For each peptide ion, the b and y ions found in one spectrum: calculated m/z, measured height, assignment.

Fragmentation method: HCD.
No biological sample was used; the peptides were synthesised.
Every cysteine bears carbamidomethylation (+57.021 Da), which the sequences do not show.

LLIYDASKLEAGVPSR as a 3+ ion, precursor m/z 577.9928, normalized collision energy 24
{753.402, 100} y14^2
{696.859, 79} y13^2
{227.175, 38} b2
{615.328, 30} y12^2
{359.204, 13} y3
{809.944, 10} y15^2
{340.259, 9} b3
{515.294, 9} y5
{557.814, 9} y11^2
{586.331, 9} y6
{715.373, 5} y7
{522.296, 3} y10^2
{573.824, 3} b10^2
{828.457, 3} y8
{458.272, 2} y4
{478.780, 2} y9^2
{637.853, 2} b12^2
{503.323, 1} b4
{609.342, 1} b11^2
{687.387, 1} b13^2
{904.514, 1} b8

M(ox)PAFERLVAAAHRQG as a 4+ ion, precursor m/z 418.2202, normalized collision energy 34
{497.258, 100} y4
{713.389, 94} y13^2
{360.199, 75} y3
{249.133, 74} y4^2
{677.871, 66} y12^2
{568.295, 60} y5
{710.369, 43} y7
{639.332, 38} y6
{355.688, 30} y7^2
{604.336, 30} y11^2
{284.651, 27} y5^2
{508.279, 20} y14^3
{320.170, 18} y6^2
{403.227, 18} y11^3
{475.928, 15} y13^3
{539.815, 11} y10^2
{405.222, 10} y8^2
{452.249, 10} y12^3
{204.098, 8} y2
{809.438, 6} y8
{922.522, 5} y9
{245.095, 4} b2
{461.764, 4} y9^2
{516.271, 4} b9^2
{480.752, 2} b8^2

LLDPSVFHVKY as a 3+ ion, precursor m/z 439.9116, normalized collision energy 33
{488.766, 100} y8^2
{879.472, 55} y7
{310.176, 49} y2
{693.372, 43} y5
{546.303, 32} y4
{227.175, 25} b2
{792.440, 23} y6
{409.245, 22} y3
{976.525, 21} y8
{182.081, 18} y1
{342.202, 8} b3
{440.240, 7} y7^2
{347.190, 3} y5^2
{396.724, 2} y6^2
{526.287, 2} b5
{1091.552, 2} y9

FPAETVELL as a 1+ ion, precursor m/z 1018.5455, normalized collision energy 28
{774.367, 100} b7
{887.451, 55} b8
{645.324, 48} b6
{445.208, 43} b4
{546.256, 43} b5
{316.166, 13} b3
{245.128, 12} b2
{871.477, 5} y8
{245.186, 3} y2
{374.229, 3} y3
{132.102, 2} y1